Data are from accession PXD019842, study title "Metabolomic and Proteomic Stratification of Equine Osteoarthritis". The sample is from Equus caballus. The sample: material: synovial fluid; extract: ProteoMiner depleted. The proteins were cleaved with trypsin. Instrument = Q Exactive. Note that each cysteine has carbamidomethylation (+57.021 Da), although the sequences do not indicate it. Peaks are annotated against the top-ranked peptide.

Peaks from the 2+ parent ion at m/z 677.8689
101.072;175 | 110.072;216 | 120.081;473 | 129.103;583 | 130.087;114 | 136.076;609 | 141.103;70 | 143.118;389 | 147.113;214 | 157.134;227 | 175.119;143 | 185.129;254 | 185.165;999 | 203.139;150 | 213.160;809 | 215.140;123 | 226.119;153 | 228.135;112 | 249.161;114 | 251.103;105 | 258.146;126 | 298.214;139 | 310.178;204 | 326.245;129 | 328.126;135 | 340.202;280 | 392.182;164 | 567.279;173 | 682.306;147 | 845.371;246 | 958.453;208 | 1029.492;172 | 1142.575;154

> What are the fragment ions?
y1 = 147.113 | y4 = 567.279 | y5 = 682.306 | y6 = 845.371 | y7 = 958.453 | y8 = 1029.492 | y9 = 1142.575 | b2 = 213.160 | b3 = 326.245 | y1-H2O = 129.103 | y1-NH3 = 130.087 | y2-H2O = 258.146 | a2 = 185.165 | LA-CO internal = 157.134 | LA internal = 185.129 | LAL internal = 298.214 | LYD internal = 392.182 | immonium Q = 101.072 | immonium Y = 136.076

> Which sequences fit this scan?
LVLALYDYQEK, very strong

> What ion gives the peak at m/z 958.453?
m/z 958.453 is identified as y7, representing the last 7 residues (LYDYQEK), charge 1+.

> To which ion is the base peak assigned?
At m/z 185.165: a2, corresponding to the first 2 residues (LV), charge 1+, minus CO.